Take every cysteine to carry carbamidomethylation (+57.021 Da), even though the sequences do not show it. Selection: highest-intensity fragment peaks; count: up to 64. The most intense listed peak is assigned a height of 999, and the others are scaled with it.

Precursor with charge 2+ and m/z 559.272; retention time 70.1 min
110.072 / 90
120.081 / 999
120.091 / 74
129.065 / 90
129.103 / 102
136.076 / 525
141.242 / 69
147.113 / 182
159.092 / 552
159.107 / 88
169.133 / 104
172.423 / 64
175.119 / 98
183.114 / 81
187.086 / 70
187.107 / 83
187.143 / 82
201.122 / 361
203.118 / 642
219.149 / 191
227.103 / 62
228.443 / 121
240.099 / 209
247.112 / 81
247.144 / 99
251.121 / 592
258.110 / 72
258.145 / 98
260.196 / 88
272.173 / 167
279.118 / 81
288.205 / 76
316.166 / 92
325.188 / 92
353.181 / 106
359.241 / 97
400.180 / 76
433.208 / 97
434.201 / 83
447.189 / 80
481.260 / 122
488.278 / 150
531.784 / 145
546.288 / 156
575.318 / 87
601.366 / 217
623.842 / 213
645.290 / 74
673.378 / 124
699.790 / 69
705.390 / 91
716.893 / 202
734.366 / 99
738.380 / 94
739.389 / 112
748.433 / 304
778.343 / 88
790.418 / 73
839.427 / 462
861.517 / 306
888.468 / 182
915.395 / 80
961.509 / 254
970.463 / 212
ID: FMTYEWLK - 90%
Mods: none
Chemical formula: C55H76N10O13S
Matched intensity: 36%
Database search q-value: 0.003
From protein: Mitochondrial carnitine/acylcarnitine carrier protein (Slc25a20, P97521)
Position in protein: 187-194
Organism: Rattus norvegicus
Observed mass: 1116.529 Da
Order not shown by the fragments: E5-W6
Ions assigned:
F immonium	120.081
y1-18	129.103
Y immonium	136.076
y1	147.113
W immonium	159.092
a2	251.121
y2	260.196
b2	279.118
y4	575.318
y5	738.380
y6	839.427
y7	970.463

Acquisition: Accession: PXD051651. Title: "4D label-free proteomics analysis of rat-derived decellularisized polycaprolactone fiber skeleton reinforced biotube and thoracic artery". The sample was obtained from Rattus norvegicus. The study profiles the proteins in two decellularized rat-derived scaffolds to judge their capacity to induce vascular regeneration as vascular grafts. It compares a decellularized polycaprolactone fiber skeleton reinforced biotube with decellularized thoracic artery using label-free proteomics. Experimental condition: material: decellularized polycaprolactone fiber reinforced biotube. Digestion of the proteins employed trypsin. The peptide ions were fragmented by HCD; the mass spectrometer was Orbitrap Fusion.